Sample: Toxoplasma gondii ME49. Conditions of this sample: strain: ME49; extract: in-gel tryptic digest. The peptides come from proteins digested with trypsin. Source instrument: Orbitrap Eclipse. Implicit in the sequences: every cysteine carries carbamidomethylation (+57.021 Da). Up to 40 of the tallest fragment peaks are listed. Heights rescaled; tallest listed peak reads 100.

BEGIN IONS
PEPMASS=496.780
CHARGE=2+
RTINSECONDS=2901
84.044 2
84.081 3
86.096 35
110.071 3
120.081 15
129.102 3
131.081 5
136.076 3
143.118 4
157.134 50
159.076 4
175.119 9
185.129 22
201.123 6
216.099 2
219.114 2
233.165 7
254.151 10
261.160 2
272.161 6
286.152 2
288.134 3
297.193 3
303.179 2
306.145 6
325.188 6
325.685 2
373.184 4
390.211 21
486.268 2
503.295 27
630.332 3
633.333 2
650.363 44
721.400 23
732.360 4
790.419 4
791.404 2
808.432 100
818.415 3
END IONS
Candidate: ALSAFISQR (prob. 0.99)
Formula: C44H73N13O13
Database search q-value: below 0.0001
From protein: Microneme protein, putative (TGME49_208730, S8GKM2)
Neutral mass: 991.545 Da
Residues whose order the peaks leave open: A1-L2
Peak annotations:
imm(Q-NH3) 84.044
imm(L/I) 86.096
imm(F) 120.081
internal SA-CO 131.081
a2+ 157.134
internal SA 159.076
y1+ 175.119
b2+ 185.129
internal LS 201.123
internal SQ 216.099
internal AF 219.114
internal FI-CO 233.165
b3-H2O+ 254.151
internal FI 261.160
b3+ 272.161
y2-NH3+ 286.152
internal SAF-H2O 288.134
y2+ 303.179
internal SAF 306.145
b4-H2O+ 325.188
y5++ 325.685
y3-NH3+ 373.184
y3+ 390.211
y4-NH3+ 486.268
y4+ 503.295
y5-NH3+ 633.333
y5+ 650.363
y6+ 721.400
y7-H2O+ 790.419
y7-NH3+ 791.404
y7+ 808.432